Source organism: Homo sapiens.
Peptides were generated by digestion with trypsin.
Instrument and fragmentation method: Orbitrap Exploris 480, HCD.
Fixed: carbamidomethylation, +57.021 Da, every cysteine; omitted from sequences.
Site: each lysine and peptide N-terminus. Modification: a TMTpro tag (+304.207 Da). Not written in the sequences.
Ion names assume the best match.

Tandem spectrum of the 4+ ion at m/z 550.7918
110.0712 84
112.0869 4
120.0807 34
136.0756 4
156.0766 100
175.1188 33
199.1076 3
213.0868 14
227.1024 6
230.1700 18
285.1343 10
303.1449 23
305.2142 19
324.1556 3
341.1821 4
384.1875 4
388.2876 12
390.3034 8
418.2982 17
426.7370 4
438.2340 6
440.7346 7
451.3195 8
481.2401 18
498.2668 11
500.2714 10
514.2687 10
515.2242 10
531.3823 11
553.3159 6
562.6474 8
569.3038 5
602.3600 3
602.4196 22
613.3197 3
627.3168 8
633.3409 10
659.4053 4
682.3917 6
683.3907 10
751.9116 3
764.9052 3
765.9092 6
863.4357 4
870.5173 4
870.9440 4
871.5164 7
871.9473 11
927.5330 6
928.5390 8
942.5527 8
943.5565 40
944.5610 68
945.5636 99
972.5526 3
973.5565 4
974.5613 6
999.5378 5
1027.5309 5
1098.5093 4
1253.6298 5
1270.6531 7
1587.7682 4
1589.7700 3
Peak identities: 156.08 -> y1+, 303.14 -> y2+, 515.22 -> y4+, 440.73 -> b5++, 1027.53 -> b6+, 514.27 -> b6++, 1253.63 -> b8+, 627.32 -> b8++, 562.65 -> b9+++, 633.34 -> b11+++, 285.13 -> y2-H2O+, 602.36 -> b3-NH3+, 863.44 -> b5-NH3+, 999.54 -> a6+, 659.41 -> internal-PEK, 110.07 -> H immonium, 112.09 -> R-NH3 immonium, 120.08 -> F immonium, 305.21 -> whole tag
Best match: RTGCTFPEKPDFH
Estimated confidence: secure
Also possible: none
Molecular formula: C86[13C]14H152N22[15N]4O27S
Calculated monoisotopic mass: 2199.1392 Da
Share of listed intensity explained: 39%
Backbone bonds with an ion: 6 of 12
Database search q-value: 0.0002
Protein match: Adenosine kinase (ADK, P55263)
Order taken from the database: R1-T5, P7-E8, P10-D11